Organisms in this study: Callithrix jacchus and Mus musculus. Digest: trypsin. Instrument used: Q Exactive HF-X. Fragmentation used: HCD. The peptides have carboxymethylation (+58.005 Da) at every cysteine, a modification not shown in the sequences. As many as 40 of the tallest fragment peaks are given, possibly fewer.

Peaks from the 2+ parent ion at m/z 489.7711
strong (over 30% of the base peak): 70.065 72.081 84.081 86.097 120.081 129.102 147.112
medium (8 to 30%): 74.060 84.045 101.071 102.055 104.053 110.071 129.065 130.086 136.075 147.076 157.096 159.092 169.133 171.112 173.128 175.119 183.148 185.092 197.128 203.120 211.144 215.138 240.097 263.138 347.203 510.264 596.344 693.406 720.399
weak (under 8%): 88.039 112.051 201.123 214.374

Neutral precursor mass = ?
By the relation M = (m/z − 1.00728) × 2, M is 977.528 Da.

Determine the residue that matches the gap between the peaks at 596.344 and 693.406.
Measured gap 97.062 versus residue mass 97.053: a match to proline (P).

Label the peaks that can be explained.
  86.097 imm(L/I)
  70.065 imm(P)
  175.119 y1
  74.060 imm(T)
  157.096 a2
  693.406 y6
  185.092 b2
  347.203 y6++
  596.344 y5

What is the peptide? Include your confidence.
SPTPPNLPR, probability 98%

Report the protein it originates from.
Rho GTPase-activating protein 32 (ARHGAP32, A0A8I3WEC5, Callithrix jacchus), residues 1248 to 1256.

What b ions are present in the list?
b2.

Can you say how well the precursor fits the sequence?
The m/z should be 489.7720 in theory, so the error is -1.8 ppm.

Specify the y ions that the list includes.
y1, y5 and y6.